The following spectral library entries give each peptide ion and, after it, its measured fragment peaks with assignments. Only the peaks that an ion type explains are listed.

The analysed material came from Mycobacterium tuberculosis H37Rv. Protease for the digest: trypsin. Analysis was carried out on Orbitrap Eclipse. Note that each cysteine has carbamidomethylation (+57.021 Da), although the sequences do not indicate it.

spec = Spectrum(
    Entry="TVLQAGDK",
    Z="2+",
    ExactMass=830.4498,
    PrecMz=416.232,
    peaks={129.102: (0.117, "y1-18"), 130.086: (0.046, "y1-17"), 147.113: (0.067, "y1"), 173.128: (1.000, "a2"), 201.124: (0.133, "b2"), 242.151: (0.116, "internal LQ"), 262.141: (0.023, "y2"), 319.162: (0.112, "y3"), 390.200: (0.246, "y4"), 500.252: (0.057, "y5-18"), 501.235: (0.113, "y5-17"), 518.258: (0.059, "y5"), 631.346: (0.300, "y6")}
)
Confidence: near certain

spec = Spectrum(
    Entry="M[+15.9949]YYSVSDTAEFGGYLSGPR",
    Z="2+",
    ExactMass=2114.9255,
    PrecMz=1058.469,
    peaks={136.076: (0.147, "imm Y"), 247.108: (0.157, "b2-64"), 272.170: (0.091, "y2"), 283.111: (0.682, "a2"), 311.107: (0.806, "b2"), 329.192: (0.176, "y3"), 410.172: (0.221, "b3-64"), 416.225: (0.138, "y4"), 446.171: (0.084, "a3"), 474.171: (1.000, "b3"), 497.206: (0.087, "b4-64"), 529.310: (0.142, "y5"), 543.194: (0.261, "b4-18"), 561.206: (0.120, "b4"), 749.392: (0.143, "y7"), 806.416: (0.440, "y8"), 953.484: (0.602, "y9"), 1082.527: (0.409, "y10"), 1153.564: (0.431, "y11"), 1254.616: (0.428, "y12"), 1369.643: (0.307, "y13"), 1438.677: (0.130, "y14-18"), 1456.674: (0.967, "y14"), 1642.770: (0.129, "y16")}
)
Confidence: near certain

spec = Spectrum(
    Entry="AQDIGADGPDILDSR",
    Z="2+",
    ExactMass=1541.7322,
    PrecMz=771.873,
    peaks={175.119: (0.231, "y1"), 200.102: (0.285, "b2"), 262.151: (0.448, "y2"), 286.140: (0.178, "internal DIG"), 315.131: (1.000, "b3"), 342.202: (0.271, "internal DIL"), 872.449: (0.489, "y8"), 987.477: (0.248, "y9"), 1115.531: (0.831, "y11"), 1228.597: (0.169, "y12"), 1343.639: (0.200, "y13")}
)
Confidence: near certain

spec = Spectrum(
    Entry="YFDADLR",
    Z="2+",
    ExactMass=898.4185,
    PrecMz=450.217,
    peaks={120.081: (0.213, "imm F"), 136.076: (1.000, "imm Y"), 158.092: (0.046, "y1-17"), 159.076: (0.015, "internal DA-28"), 175.119: (0.184, "y1"), 187.071: (0.016, "internal DA"), 263.103: (0.018, "internal FD"), 271.177: (0.037, "y2-17"), 283.145: (0.209, "a2"), 288.204: (0.523, "y2"), 302.099: (0.039, "internal DAD"), 334.140: (0.024, "internal FDA"), 386.205: (0.014, "y3-17"), 403.231: (0.026, "y3"), 474.268: (0.130, "y4"), 572.272: (0.019, "y5-17"), 589.295: (0.346, "y5"), 718.355: (0.014, "y6-18")}
)
Confidence: near certain

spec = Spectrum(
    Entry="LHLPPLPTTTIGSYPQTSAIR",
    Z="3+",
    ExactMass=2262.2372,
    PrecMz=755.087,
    peaks={136.075: (0.122, "imm Y"), 171.113: (0.034, "internal IG"), 175.119: (0.054, "y1"), 199.108: (0.034, "internal PT"), 226.118: (0.045, "internal PQ"), 251.150: (0.206, "b2"), 308.197: (0.093, "internal LPP"), 359.241: (0.020, "y3"), 364.235: (0.334, "b3"), 377.714: (0.021, "y7-18^2+"), 378.210: (0.031, "y7-17^2+"), 384.743: (0.034, "b7^2+"), 386.720: (0.230, "y7^2+"), 421.279: (0.032, "internal LPPL"), 435.267: (0.043, "b8^2+"), 446.273: (0.042, "y4"), 476.785: (0.055, "b9-18^2+"), 506.296: (0.025, "internal PPLPT"), 527.309: (0.122, "b10-18^2+"), 547.320: (0.093, "y5"), 558.338: (0.020, "b5"), 583.852: (0.029, "b11-18^2+"), 658.354: (0.022, "y6-17"), 671.425: (0.334, "b6"), 675.379: (0.077, "y6"), 772.432: (1.000, "y7"), 851.508: (0.021, "b8-18"), 869.523: (0.039, "b8"), 935.496: (0.135, "y8"), 941.506: (0.035, "y18-18^2+"), 950.514: (0.075, "y18^2+"), 952.561: (0.036, "b9-18"), 970.573: (0.021, "b9"), 1022.526: (0.201, "y9"), 1053.606: (0.139, "b10-18"), 1061.540: (0.043, "y10-18"), 1071.618: (0.067, "b10"), 1079.547: (0.756, "y10"), 1192.630: (0.130, "y11"), 1241.722: (0.022, "b12"), 1293.683: (0.038, "y12"), 1310.742: (0.068, "b13-18"), 1328.756: (0.031, "b13")}
)
Confidence: near certain

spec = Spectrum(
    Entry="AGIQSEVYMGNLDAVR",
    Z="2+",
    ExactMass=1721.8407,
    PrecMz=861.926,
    peaks={175.120: (0.232, "y1"), 242.151: (0.190, "b3"), 345.226: (0.210, "y3"), 353.183: (0.152, "b4-17"), 370.209: (0.093, "b4"), 732.350: (0.084, "y13-18^2+"), 744.401: (0.521, "y7"), 875.440: (0.461, "y8"), 1038.503: (1.000, "y9"), 1137.571: (0.466, "y10"), 1266.614: (0.223, "y11"), 1353.644: (0.420, "y12")}
)
Confidence: near certain